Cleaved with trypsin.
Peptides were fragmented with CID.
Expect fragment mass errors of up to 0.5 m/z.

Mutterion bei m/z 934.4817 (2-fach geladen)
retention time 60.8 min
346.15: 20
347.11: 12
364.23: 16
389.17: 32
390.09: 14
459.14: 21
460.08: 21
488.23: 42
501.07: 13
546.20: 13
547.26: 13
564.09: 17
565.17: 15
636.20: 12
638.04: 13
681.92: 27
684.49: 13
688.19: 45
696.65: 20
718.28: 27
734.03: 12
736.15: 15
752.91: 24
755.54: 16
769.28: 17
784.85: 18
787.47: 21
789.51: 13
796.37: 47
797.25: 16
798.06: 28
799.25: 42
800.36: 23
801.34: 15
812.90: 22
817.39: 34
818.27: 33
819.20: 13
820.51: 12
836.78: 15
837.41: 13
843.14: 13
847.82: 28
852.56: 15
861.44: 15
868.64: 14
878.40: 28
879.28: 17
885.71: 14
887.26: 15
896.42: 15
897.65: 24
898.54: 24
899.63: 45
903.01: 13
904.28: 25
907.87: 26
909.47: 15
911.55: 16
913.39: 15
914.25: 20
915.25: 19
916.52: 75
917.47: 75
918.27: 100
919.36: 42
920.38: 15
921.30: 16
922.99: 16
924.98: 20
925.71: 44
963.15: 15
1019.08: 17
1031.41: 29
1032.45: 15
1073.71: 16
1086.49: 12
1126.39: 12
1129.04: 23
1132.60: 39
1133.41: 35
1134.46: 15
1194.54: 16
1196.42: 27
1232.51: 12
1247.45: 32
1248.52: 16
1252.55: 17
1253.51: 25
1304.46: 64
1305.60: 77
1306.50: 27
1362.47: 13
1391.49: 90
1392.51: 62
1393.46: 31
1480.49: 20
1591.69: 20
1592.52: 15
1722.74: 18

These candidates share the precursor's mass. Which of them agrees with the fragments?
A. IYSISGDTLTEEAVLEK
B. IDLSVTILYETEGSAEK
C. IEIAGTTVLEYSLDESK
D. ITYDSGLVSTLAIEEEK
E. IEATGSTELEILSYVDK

Choose A, IYSISGDTLTEEAVLEK.

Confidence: 0.99
Peak annotations: 389.17 y3, 459.14 b4-18, 488.23 y4, 546.20 b5-18, 564.09 b5, 688.19 y6, 718.28 b7-18, 736.15 b7, 752.91 y14^2, 796.37 y15^2, 799.25 y7-18, 800.36 y7-18 isotope, 817.39 y7, 918.27 y8, 919.36 y8 isotope, 925.71 precursor-18^2, 1031.41 y9, 1032.45 y9 isotope, 1132.60 y10, 1133.41 y10 isotope, 1247.45 y11, 1248.52 y11 isotope, 1304.46 y12, 1362.47 b13-18, 1391.49 y13, 1392.51 y13 isotope, 1591.69 y15, 1592.52 y15 isotope